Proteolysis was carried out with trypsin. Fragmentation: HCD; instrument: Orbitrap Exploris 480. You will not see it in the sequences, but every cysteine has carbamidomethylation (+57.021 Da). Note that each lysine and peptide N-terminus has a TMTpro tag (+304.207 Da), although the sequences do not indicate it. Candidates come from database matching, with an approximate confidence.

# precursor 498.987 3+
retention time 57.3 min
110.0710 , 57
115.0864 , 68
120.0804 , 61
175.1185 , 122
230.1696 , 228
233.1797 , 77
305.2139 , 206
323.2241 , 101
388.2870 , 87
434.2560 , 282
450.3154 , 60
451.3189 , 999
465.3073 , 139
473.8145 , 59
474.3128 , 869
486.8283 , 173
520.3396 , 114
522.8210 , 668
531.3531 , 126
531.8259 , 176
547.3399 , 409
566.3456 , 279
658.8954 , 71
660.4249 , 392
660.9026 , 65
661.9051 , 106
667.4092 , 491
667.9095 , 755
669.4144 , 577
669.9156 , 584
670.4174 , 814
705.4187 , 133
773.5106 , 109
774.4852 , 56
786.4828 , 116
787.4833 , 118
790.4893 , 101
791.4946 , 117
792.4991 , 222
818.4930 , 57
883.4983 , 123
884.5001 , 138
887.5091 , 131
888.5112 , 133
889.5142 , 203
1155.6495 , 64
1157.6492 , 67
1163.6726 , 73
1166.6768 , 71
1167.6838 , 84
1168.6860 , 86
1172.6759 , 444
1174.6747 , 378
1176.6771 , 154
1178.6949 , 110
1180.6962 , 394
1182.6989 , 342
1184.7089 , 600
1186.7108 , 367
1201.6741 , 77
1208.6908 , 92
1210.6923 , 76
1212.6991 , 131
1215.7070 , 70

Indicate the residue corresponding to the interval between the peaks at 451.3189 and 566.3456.
The step is 115.0267; aspartate (D) has residue mass 115.0269 and matches it.

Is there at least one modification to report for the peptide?
No modifications to list.

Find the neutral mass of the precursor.
1493.939 Da, from (m/z − 1.00728) × 3.

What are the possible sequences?
EILIRDK (confidence 98%)

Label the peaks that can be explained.
305.2139 -> intact tag; 434.2560 -> b1+; 451.3189 -> y1+; 465.3073 -> b5++; 522.8210 -> b6++; 531.3531 -> y6++; 547.3399 -> b2+; 566.3456 -> y2+; 660.4249 -> b3+; 705.4187 -> y3-NH3+; 773.5106 -> b4+